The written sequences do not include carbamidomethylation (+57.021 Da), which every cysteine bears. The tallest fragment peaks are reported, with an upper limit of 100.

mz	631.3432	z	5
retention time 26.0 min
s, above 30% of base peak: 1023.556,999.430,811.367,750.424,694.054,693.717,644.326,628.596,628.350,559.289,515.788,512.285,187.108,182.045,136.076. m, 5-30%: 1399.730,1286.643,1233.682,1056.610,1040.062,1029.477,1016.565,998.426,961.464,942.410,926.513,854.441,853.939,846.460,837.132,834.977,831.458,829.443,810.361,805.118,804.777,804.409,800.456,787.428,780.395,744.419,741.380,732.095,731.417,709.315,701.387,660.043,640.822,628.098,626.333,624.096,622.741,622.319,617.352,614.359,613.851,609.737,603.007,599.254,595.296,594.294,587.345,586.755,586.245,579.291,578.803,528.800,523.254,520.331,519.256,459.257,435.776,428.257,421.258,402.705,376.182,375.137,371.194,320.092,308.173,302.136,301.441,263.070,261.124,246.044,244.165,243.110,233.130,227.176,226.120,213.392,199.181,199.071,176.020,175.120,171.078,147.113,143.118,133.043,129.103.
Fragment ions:
y21+++	750.424
b6	644.326
y9++	512.285
y19+++ M+1	694.054
immonium Y	136.076
y19+++	693.717
y9	1023.556
y1-H2O	129.103
y22+++ M+1	805.118
y2	244.165
internal HLG	308.173
y22+++	804.777
y8	926.513
b9	961.464
y20+++	731.417
b4	428.257
y13-NH3++	701.387
y11++	617.352
y23+++	837.132
y18+++	660.043
b11-H2O++	579.291
y11	1233.682
b7	741.380
y15++	834.977
y1	147.113
y19++	1040.062
b2-H2O	226.120
y7	829.443
b7++	371.194
Sequences that fit:
#1 DKLASEPYGITTAHHLGKPLPPNNQTKPK 99%
PTMs: none | Monoisotopic mass: 3151.6778 Da | Mass error: +0.6 ppm | Share of listed intensity explained: 34% | Protein match: NAD(P)H dehydrogenase [quinone] 1 (nqo1, A0A2R8PW65) | Location: 259-287 | Neutral mass: 3151.680 Da
Probable co-eluting peptide: DM(+15.99)GMTDAFNDK (2+, m/z 630.75): b2 263.070, b3 320.092, y3 376.182, y4 523.254, y5 594.294, y6 709.315, y7 810.361, y9 998.426

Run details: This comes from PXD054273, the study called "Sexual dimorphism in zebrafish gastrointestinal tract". The sample under study is from Danio rerio. Conditions of this sample: material: gastrointestinal tract. Proteins were cut into peptides with trypsin. These are HCD spectra acquired on Q Exactive HF.